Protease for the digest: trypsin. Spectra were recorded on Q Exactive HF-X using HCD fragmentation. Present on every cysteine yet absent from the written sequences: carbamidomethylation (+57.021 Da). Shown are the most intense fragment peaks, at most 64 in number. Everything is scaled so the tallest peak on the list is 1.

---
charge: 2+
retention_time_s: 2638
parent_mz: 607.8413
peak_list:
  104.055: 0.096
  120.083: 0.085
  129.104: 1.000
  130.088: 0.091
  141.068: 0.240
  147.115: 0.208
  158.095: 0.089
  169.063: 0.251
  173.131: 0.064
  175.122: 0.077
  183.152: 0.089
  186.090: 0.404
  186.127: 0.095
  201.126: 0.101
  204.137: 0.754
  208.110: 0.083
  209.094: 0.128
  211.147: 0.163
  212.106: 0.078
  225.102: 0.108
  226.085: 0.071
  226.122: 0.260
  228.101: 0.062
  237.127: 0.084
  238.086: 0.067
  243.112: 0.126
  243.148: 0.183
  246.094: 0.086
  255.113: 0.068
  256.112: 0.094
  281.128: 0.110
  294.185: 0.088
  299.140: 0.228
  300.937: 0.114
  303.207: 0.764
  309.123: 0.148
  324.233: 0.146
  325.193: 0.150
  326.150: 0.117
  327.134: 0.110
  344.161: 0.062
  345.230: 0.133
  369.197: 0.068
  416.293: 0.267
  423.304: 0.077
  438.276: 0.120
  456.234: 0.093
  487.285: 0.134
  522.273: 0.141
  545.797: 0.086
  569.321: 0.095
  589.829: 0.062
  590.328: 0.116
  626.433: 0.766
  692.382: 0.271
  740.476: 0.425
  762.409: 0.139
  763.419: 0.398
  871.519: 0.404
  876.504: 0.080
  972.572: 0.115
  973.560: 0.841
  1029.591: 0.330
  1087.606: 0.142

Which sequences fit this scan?
ANGTMNPLIVGK
Conf.: confident, 99%

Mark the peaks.
104.055 Imm-M, 129.104 y1-18, 130.088 y1-17, 147.115 y1, 158.095 a2, 169.063 b2-17, 183.152 PL-28 internal, 186.090 b2, 186.127 y2-18, 204.137 y2, 211.147 PL internal, 212.106 NP internal, 225.102 b3-18, 226.085 b3-17, 243.112 b3, 246.094 MN internal, 303.207 y3, 324.233 PLI internal, 325.193 NPL internal, 326.150 b4-18, 327.134 b4-17, 344.161 b4, 416.293 y4, 423.304 PLIV internal, 438.276 NPLI internal, 456.234 MNPL internal, 626.433 y6, 740.476 y7, 871.519 y8, 972.572 y9, 1029.591 y10
Probably co-isolated: KNPLAGLGGNFK/2 at m/z 608.36, with 243.148 b2, 294.185 y2, 522.273 y5, 692.382 y7, 763.419 y8, 876.504 y9, 973.560 y10, 1087.606 y11